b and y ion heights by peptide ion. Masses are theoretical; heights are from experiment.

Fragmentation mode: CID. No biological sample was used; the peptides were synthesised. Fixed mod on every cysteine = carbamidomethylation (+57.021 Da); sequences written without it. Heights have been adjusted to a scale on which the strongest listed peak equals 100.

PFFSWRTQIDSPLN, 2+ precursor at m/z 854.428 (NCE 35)
245.1284  1 b2
343.1976  29 y3
392.1969  4 b3
430.2296  22 y4
479.2289  5 b4
525.7614  3 b8^2
545.2566  9 y5
582.3035  1 b9^2
639.8170  10 b10^2
658.3406  13 y6
665.3082  5 b5
683.3329  13 b11^2
731.8593  17 b12^2
732.3675  17 y12^2
786.3992  7 y7
788.4014  100 b13^2
805.9017  4 y13^2
821.4093  24 b6
887.4469  8 y8
922.4570  9 b7
1043.5480  11 y9
1050.5156  30 b8
1163.5996  55 b9
1229.6273  10 y10
1278.6266  58 b10
1316.6593  10 y11
1365.6586  57 b11
1463.7278  7 y12

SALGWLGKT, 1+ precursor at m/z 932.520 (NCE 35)
305.1819  3 y3
329.1819  7 b4
418.2660  32 y4
515.2612  52 b5
604.3453  17 y5
628.3453  92 b6
661.3668  37 y6
685.3668  31 b7
774.4509  43 y7
813.4617  100 b8
845.4880  1 y8

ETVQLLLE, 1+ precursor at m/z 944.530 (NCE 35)
330.1660  2 b3
458.2245  4 b4
487.3126  6 y4
571.3086  13 b5
615.3712  6 y5
684.3926  59 b6
714.4396  3 y6
797.4767  100 b7
815.4873  4 y7